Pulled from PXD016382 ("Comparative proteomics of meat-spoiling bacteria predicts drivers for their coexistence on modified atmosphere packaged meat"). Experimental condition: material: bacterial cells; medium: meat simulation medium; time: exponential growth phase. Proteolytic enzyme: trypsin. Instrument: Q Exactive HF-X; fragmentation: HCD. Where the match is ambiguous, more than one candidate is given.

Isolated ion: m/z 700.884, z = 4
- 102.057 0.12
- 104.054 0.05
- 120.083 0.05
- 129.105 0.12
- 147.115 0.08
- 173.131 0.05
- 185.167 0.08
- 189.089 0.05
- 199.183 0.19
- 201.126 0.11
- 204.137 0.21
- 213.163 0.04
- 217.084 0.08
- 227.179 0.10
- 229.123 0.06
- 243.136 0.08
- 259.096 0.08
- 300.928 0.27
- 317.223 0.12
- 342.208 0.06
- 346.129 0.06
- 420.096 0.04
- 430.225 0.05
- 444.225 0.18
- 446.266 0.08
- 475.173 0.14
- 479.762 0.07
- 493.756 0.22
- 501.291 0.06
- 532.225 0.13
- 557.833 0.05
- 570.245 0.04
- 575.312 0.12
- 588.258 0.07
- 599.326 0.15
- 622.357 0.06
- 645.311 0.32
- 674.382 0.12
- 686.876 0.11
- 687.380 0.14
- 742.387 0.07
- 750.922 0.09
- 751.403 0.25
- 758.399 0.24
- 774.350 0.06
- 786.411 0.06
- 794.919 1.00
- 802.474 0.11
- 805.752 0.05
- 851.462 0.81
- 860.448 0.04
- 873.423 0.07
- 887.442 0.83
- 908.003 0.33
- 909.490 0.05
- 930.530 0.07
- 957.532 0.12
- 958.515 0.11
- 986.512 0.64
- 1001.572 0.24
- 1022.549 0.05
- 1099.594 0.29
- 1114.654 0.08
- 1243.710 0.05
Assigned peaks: y14^2 794.919, b7 887.442, y15^2 851.462, b8 986.512, y16^2 908.003, b5 645.311, b9 1099.594, y13^2 751.403, b6 758.399, y9 1001.572, b8^2 493.756, y2 204.137, internal IL-CO 199.183, b7^2 444.225, internal SEEE 475.173, y12^2 13C 687.380, b4 532.225, y3 317.223, y6 674.382, y1-H2O 129.105, imm. E 102.057, y17^2 957.532, y5 575.312, a8 958.515, internal IS 201.126, y7 802.474, y12^2 686.876, internal IL 227.179, y10 1114.654, internal LE 243.136, internal VL-CO 185.167, y1 147.115, y4 446.266, internal SE 217.084, internal EE 259.096, y8 930.530, y13-H2O^2 742.387, y11^2 622.357, internal DI 229.123, y14-NH3^2 786.411, internal SEE 346.129, internal DIL 342.208, y9^2 501.291, internal SE-CO 189.089, imm. M 104.054, y11 1243.710, internal IS-CO 173.131, y10^2 557.833, internal VL 213.163
Top candidate: MREDILEVLISEEEIAQKVEELGK (confidence 0.99)
Modifications: none | Molecular formula: C121H206N30O43S | Cleavages seen: 20 of 23 | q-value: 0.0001 | Protein: Hypoxanthine phosphoribosyltransferase (hpt, A0A1D2L0M0) | Position in protein: 1-24 | Neutral mass: 2799.507 Da | Order taken from the database: M1-D4